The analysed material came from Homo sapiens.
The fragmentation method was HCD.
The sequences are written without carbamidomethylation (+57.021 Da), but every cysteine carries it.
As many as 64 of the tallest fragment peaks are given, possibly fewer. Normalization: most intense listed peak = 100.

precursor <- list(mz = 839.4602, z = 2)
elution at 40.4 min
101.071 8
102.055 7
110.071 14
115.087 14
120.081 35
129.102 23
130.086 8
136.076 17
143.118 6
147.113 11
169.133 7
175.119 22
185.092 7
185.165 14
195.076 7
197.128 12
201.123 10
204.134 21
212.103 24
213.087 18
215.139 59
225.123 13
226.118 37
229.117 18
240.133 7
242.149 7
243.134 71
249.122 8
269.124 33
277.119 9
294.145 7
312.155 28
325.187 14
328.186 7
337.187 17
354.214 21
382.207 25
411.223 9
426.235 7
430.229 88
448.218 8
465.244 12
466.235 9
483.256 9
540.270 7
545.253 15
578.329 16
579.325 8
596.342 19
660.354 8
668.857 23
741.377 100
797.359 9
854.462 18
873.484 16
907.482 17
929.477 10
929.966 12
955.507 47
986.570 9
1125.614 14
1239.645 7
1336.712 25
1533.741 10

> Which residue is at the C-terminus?
Lysine (K).

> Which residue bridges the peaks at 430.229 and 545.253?
Gap 115.024: aspartate (D), residue mass 115.027.

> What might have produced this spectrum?
1. EIVPNGITLPVDPEGK, almost certain

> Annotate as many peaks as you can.
102.055 a1
129.102 y1-H2O
130.086 y1-NH3
147.113 y1
169.133 internal VP-CO
185.092 internal DP-CO
197.128 internal VP
204.134 y2
212.103 internal PN
213.087 internal DP
215.139 a2
225.123 b2-H2O
243.134 b2
269.124 internal PNG
312.155 internal PVD
382.207 internal PNGI
430.229 y4
483.256 internal PNGIT
545.253 y5
596.342 internal PNGITL
668.857 y13 2+
741.377 y7
854.462 y8
955.507 y9
1125.614 y11
1336.712 y13

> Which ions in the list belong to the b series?
b2.

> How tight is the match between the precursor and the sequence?
The calculated m/z comes out at 839.4565, for an error of +4.4 ppm.

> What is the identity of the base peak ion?
The ion at m/z 741.377 is y7, corresponding to the last 7 residues (PVDPEGK), charge 1+.